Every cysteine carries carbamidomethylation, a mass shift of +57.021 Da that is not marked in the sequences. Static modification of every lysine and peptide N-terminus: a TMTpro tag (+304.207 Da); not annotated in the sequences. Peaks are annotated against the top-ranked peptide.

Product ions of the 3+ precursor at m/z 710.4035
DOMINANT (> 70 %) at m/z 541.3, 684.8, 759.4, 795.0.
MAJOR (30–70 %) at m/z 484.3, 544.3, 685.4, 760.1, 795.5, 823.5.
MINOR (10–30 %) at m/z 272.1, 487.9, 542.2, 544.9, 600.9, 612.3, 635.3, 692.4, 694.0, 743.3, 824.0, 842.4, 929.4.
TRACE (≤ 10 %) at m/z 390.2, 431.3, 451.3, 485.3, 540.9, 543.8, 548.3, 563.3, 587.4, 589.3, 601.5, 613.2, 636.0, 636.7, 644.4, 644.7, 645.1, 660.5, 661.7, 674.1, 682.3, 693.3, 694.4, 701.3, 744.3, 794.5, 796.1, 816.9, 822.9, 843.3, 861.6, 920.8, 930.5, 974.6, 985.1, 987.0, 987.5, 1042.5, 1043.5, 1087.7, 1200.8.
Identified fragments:
- 272.1: y2 +PR
- 484.3: y4 +PD
- 541.3: y5 +G
- 612.3: y6 +A
- 743.3: y7 +M
- 842.4: y8 +V
- 929.4: y9 +S
- 1042.5: y10 +L
- 861.6: b6
- 974.6: b7 +L
- 487.9: b7^2
- 1087.7: b8 +L
- 1200.8: b9 +L
- 600.9: b9^2
- 644.4: b10^2 +S
- 694.0: b11^2 +V
- 759.4: b12^2 +M
- 795.0: b13^2 +A
- 823.5: b14^2 +G
- 684.8: b11-H2O^2
- 548.3: a3
- 635.3: y12^2 or b10-H2O^2
- 485.3: y4+i
- 542.2: y5+i
- 613.2: y6+i
- 744.3: y7+i
- 843.3: y8+i
- 930.5: y9+i
- 1043.5: y10+i
Assignment: TVADVALLLSVMAGPDPR
Reliability: confident
PTMs: only the fixed ones
Chemical formula: C88[13C]7H162N22[15N]2O28S
Source protein: Aspartyl-tRNA(Asn) amidotransferase subunit A, Glutamyl-tRNA(Gln) amidotransferase subunit A (KY5_5183, A0A291QER3)
Position in protein: 219-236
Taxon: Streptomyces formicae
Measured neutral mass: 2128.189 Da

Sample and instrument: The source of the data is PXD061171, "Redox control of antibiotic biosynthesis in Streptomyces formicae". Sample: Streptomyces formicae. The enzyme used for digestion was trypsin. The peptide ions were fragmented by CID; the mass spectrometer was Orbitrap Eclipse. Fragment tolerance: 0.5 m/z.